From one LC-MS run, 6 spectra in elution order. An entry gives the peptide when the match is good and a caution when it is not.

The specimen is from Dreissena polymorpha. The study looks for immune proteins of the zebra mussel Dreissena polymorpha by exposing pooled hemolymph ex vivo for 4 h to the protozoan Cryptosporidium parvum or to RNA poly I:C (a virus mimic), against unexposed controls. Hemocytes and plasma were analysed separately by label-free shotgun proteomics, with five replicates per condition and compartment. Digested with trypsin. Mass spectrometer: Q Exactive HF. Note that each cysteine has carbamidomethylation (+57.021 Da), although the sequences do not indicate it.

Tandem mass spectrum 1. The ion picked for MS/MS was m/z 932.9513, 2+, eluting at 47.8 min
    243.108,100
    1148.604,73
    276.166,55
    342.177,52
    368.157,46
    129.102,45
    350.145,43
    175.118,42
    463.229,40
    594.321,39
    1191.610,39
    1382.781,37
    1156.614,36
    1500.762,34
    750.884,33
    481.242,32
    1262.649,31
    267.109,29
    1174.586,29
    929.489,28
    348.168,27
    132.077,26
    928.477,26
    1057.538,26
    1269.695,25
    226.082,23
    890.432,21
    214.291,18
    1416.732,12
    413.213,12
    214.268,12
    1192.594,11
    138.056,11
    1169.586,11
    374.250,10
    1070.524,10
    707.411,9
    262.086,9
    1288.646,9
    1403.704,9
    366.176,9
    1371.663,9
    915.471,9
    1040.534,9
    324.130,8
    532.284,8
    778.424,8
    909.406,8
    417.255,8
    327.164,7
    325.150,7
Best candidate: NQVAM[Oxidation]NPTNTVFDAK[Carbamyl]R
Confidence: 85%
Elemental formula: C77H125N25O27S
Calculated mass: 1863.8897 Da
Bonds covered: 8 of 15
Organism: Dreissena polymorpha
Ions assigned: {"175.118": "y1", "226.082": "b2-NH3", "243.108": "b2", "325.150": "b3-NH3", "342.177": "b3", "413.213": "b4", "417.255": "y3", "532.284": "y4", "778.424": "y6", "1174.586": "y10-NH3", "1191.610": "y10"}

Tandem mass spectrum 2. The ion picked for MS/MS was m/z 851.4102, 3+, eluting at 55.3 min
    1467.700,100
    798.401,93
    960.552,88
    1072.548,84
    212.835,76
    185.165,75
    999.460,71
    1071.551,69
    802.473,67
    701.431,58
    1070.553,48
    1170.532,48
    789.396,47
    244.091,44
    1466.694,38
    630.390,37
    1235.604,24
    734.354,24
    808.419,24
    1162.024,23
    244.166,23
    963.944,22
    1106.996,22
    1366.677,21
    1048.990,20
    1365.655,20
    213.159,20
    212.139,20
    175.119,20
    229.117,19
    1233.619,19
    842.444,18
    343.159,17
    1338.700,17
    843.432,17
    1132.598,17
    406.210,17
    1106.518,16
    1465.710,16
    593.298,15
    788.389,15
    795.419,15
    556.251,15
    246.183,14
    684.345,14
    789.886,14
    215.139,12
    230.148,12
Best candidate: LVQDVANNTNEEAGDGTTAATVLAR with a sodium ion in place of a proton (+21.982 Da) (unlocalised)
Confidence: 40%
Ions assigned: {"175.119": "y1", "185.165": "a2", "213.159": "b2", "244.091": "internal-AGD", "343.159": "internal-VQD", "630.390": "y6", "701.431": "y7", "802.473": "y8", "960.552": "y10", "963.944": "y19^2", "999.460": "y20^2", "1048.990": "y21^2", "1106.518": "y22^2", "1132.598": "y12", "1162.024": "y23-NH3^2", "1170.532": "y23^2", "1465.710": "y15-H2O", "1466.694": "y15-NH3"}

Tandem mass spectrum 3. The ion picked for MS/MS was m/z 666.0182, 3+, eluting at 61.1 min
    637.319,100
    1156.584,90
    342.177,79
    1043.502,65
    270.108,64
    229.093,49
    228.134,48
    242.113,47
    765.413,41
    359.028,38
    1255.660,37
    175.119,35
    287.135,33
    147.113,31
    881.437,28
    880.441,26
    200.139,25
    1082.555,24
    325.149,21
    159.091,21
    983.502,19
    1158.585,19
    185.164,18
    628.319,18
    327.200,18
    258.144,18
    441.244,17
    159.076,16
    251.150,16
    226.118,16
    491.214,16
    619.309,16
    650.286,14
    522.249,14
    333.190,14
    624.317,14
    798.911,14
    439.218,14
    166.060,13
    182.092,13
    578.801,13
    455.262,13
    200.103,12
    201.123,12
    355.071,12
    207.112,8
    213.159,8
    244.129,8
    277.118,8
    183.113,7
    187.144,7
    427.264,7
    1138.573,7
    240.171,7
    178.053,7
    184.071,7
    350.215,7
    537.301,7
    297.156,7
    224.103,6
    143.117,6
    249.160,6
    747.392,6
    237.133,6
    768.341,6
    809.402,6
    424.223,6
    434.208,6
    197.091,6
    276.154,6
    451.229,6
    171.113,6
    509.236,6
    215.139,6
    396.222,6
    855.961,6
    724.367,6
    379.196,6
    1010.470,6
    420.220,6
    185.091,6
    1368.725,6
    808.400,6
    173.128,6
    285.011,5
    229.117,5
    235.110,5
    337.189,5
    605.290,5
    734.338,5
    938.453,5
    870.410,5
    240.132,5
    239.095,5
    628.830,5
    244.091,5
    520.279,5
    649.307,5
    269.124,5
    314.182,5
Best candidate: DK[Carbamyl]LNNLVLYDKPTYEK
Confidence: 90%
Elemental formula: C90H142N22O29
Calculated mass: 1995.0313 Da
Bonds covered: 12 of 15
Organism: Dreissena polymorpha
Ions assigned: {"147.113": "y1", "258.144": "y2-H2O", "269.124": "b2-H2O", "270.108": "b2-NH3", "276.154": "y2", "287.135": "b2", "327.200": "internal-NLV", "342.177": "internal-LNN", "439.218": "y3", "441.244": "internal-NNLV", "455.262": "internal-LNNL", "491.214": "internal-PTYE", "520.279": "internal-LYDK", "522.249": "y8^2", "578.801": "y9^2", "619.309": "y5-H2O", "637.319": "y5", "724.367": "b6-NH3", "747.392": "y6-H2O", "765.413": "y6", "798.911": "y13^2", "880.441": "y7", "881.437": "y7 M+1", "1043.502": "y8", "1138.573": "y9-H2O", "1156.584": "y9", "1255.660": "y10", "1368.725": "y11"}

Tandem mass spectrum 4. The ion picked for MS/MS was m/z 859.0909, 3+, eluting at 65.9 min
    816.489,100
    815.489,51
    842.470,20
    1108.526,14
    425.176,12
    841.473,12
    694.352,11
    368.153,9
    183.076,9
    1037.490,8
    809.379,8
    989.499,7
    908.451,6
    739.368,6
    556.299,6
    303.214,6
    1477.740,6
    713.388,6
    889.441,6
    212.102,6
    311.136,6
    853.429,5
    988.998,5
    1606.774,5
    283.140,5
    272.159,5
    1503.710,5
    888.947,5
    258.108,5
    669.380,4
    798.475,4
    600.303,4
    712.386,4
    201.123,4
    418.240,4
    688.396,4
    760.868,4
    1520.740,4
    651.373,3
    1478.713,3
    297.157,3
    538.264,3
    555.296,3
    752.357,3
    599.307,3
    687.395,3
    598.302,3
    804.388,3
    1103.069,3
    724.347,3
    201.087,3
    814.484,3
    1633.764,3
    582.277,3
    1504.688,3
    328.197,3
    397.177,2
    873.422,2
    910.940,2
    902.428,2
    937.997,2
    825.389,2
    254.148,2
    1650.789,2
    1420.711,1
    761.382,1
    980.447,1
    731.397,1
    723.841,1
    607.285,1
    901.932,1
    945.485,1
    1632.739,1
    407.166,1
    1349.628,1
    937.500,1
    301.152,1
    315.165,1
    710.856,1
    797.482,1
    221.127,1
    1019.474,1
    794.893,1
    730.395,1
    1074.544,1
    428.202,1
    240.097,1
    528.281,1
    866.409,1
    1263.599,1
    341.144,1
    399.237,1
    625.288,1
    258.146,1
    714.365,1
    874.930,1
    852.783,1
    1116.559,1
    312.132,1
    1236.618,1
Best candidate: no reliable match

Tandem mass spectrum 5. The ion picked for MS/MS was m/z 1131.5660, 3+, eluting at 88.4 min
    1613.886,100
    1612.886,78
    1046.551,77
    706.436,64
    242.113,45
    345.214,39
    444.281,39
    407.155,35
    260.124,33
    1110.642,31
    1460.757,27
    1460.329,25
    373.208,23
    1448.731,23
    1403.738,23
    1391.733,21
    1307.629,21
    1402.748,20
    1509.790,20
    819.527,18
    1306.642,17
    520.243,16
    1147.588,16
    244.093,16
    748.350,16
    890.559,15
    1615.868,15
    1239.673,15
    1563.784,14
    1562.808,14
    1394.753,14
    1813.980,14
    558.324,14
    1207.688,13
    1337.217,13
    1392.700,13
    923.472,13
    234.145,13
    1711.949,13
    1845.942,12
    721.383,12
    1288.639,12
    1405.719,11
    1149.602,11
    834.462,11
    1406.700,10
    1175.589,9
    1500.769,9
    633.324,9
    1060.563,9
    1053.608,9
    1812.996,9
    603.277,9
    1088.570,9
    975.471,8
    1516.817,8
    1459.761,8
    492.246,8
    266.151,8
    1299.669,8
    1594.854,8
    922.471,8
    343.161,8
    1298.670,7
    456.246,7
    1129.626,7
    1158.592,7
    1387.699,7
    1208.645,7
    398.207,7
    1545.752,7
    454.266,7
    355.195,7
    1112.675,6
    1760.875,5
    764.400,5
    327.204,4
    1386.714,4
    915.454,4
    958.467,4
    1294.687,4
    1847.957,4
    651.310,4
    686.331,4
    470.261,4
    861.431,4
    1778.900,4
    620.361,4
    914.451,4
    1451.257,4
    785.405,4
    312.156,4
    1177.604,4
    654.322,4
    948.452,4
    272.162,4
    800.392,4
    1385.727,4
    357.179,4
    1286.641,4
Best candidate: YDQIIDINLDTLEPSVNGPFTPDLYNPISK via the M+1 peak
Confidence: 95%
Elemental formula: C154H235N35O51
Calculated mass: 3390.6871 Da
Bonds covered: 19 of 29
Ions assigned: {"234.145": "y2", "343.161": "internal-DIN", "357.179": "internal-DQI", "407.155": "b3", "444.281": "y4", "456.246": "internal-IDIN", "470.261": "internal-DQII", "492.246": "a4", "520.243": "b4", "558.324": "y5", "603.277": "internal-PDLYN", "633.324": "b5", "721.383": "y6", "748.350": "b6", "834.462": "y7", "861.431": "b7", "914.451": "y17-H2O^2", "923.472": "y17^2", "958.467": "b8-NH3", "975.471": "b8", "1046.551": "y9", "1060.563": "a9", "1088.570": "b9", "1147.588": "y10", "1286.641": "b11-H2O", "1294.687": "y11", "1391.733": "y12", "1448.731": "y13", "1545.752": "y14-NH3", "1562.808": "y14", "1845.942": "y17"}

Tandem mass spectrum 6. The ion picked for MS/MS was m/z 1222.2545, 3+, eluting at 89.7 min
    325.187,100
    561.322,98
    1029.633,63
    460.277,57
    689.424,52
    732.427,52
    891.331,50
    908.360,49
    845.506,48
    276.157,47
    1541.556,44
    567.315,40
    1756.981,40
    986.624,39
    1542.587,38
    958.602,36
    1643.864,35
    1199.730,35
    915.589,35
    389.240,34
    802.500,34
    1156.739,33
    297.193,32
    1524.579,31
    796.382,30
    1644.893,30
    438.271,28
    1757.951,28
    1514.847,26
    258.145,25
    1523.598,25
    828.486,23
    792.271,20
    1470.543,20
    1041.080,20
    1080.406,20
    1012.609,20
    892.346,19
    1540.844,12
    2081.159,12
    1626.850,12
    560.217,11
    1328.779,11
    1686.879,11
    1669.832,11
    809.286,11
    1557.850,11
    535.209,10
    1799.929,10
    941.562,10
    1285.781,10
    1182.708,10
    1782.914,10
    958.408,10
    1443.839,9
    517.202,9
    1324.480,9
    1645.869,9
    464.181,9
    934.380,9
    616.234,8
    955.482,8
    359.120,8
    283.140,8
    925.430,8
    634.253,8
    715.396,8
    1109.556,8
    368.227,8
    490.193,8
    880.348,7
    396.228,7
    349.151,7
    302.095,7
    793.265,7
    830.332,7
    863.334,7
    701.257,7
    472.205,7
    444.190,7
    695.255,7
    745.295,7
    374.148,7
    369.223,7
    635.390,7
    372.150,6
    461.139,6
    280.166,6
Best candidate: not identified